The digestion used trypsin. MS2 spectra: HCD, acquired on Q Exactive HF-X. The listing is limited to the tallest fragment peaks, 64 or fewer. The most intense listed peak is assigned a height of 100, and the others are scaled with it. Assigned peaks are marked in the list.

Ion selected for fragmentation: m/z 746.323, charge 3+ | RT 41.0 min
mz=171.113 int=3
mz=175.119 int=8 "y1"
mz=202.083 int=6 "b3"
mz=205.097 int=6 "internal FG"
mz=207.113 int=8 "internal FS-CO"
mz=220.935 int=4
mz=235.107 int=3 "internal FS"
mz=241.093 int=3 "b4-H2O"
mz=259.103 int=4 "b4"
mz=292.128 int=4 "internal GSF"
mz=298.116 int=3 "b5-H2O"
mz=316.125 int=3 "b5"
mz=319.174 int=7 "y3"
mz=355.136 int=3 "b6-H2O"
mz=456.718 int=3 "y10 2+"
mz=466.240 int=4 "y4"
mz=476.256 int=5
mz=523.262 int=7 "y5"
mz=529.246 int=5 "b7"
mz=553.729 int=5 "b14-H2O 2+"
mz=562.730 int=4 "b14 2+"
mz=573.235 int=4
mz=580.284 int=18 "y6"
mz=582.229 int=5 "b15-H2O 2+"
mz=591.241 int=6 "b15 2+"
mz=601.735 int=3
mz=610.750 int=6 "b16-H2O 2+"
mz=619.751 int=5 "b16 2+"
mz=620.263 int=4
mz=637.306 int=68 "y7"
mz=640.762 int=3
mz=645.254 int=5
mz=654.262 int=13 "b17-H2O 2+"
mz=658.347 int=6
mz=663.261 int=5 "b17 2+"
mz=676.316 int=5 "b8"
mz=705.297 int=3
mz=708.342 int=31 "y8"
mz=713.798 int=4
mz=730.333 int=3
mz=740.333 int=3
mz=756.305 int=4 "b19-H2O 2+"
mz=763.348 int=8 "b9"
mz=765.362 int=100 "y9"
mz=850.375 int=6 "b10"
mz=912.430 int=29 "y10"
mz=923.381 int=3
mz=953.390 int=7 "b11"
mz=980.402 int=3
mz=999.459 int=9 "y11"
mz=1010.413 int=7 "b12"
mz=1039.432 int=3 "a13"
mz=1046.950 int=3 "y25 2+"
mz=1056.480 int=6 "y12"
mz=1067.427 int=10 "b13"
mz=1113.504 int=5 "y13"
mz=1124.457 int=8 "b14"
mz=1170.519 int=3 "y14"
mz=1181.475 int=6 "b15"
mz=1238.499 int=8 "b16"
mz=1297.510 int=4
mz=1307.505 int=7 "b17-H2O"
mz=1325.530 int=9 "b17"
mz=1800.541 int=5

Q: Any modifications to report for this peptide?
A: The answer is no.

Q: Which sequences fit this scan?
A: {"SGGGGGRFSSCGGGGGSFGAGGGFGSR": "almost certain, 99%"}

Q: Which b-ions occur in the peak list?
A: b3, b4, b5, b7, b8, b9, b10, b11, b12, b13, b14, b15, b16 and b17.

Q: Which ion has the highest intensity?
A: That peak, m/z 765.362, is y9: the last 9 residues (GAGGGFGSR), charge 1+.

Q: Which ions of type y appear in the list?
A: y1, y3, y4, y5, y6, y7, y8, y9, y10, y11, y12, y13, y14 and y25.

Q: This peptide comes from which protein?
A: Keratin, type II cytoskeletal 1 (KRT1, P04264), residues 39 to 65.